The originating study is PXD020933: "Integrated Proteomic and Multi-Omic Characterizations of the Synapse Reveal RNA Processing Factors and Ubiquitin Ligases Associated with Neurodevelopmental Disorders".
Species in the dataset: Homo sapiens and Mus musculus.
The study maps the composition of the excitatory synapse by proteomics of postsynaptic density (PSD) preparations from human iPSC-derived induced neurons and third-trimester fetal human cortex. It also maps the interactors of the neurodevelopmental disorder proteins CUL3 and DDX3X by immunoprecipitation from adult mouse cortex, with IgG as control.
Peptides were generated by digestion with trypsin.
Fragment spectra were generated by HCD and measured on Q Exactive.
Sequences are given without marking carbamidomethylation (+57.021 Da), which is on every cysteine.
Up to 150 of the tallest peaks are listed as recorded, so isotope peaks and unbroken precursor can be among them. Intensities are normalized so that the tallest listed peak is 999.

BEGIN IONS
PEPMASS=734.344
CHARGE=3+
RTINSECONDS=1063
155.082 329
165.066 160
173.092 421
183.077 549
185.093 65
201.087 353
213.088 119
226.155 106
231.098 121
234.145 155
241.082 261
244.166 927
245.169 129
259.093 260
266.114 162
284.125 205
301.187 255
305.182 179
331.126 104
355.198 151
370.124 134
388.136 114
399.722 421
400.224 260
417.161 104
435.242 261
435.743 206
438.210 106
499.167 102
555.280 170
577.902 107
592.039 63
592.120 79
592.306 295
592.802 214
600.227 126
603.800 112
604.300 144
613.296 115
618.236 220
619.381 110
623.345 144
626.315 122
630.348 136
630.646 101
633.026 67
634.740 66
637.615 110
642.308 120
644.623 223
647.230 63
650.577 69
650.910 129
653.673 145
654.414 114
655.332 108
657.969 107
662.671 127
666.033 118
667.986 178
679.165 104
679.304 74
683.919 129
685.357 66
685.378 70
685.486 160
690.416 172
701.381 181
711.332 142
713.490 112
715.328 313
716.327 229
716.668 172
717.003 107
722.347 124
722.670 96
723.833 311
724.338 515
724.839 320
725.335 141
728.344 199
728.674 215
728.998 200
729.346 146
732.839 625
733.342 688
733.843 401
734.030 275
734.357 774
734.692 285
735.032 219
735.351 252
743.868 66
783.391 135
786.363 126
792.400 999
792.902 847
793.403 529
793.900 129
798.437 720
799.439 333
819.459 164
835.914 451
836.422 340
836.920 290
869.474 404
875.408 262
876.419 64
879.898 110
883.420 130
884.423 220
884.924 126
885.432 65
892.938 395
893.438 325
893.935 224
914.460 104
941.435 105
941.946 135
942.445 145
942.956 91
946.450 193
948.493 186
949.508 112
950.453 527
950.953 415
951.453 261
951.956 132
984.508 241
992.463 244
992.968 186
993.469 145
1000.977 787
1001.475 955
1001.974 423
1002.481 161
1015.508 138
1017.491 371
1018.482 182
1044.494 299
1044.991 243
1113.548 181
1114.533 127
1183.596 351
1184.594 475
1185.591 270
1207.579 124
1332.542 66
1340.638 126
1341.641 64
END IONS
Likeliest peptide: (ac)-ASTDNSPSSKAEDAPAKEEPK, probability 0.85
Modifications: acetylation on the N-terminus; Matched intensity: 55%; Bond coverage: 15 of 20; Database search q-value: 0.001; Precursor neutral mass: 2200.010 Da; Order taken from the database: S8-K10, K17-E19, P20-K21
Marked peaks: 792.400 = y15++; 1001.475 = y19++ 13C; 244.166 = y2+; 792.902 = y15++ 13C; 1000.977 = y19++; 798.437 = y7+; 183.077 = b2-H2O+; 793.403 = y15++ 13C2; 950.453 = y18++; 1184.594 = y11+; 835.914 = y16++; 1001.974 = y19++ 13C2; 173.092 = a2+; 399.722 = y7++; 950.953 = y18++ 13C; 869.474 = y8+; 892.938 = y17++; 201.087 = b2+; 836.422 = y16++ 13C; 799.439 = y7+ 13C; 893.438 = y17++ 13C; 1044.494 = y20++; 836.920 = y16++ 13C2; 1185.591 = y11+ 13C; 435.242 = y8++; 951.453 = y18++ 13C2; 241.082 = internal EE-H2O; 259.093 = internal EE; 400.224 = y7++ 13C; 992.463 = y19-NH3++; 1044.991 = y20++ 13C; 984.508 = y9+; 893.935 = y17++ 13C2; 884.423 = y17-NH3++; 618.236 = b6+; 728.674 = parent-H2O+++ 13C; 435.743 = y8++ 13C; 284.125 = b3-H2O+; 728.344 = parent-H2O+++; 992.968 = y19-NH3++ 13C; 701.381 = y6+; 1113.548 = y10+; 555.280 = internal PAKEE; 1002.481 = y19++ 13C3; 355.198 = y3-H2O+; 942.445 = y18-NH3++ 13C; 993.469 = y19-NH3++ 13C2; 630.348 = y5+; 783.391 = y15-H2O++; 941.946 = y18-NH3++; 951.956 = y18++ 13C3; 245.169 = y2+ 13C; 793.900 = y15++ 13C3; 600.227 = b6-H2O+; 884.924 = y17-NH3++ 13C; 231.098 = internal EE-CO; 226.155 = y2-H2O+; 941.435 = y18-H2O++; 417.161 = b4+; 331.126 = internal TDN; 743.868 = y14++; 1332.542 = b13+; 885.432 = y17-NH3++ 13C2; 185.093 = internal SP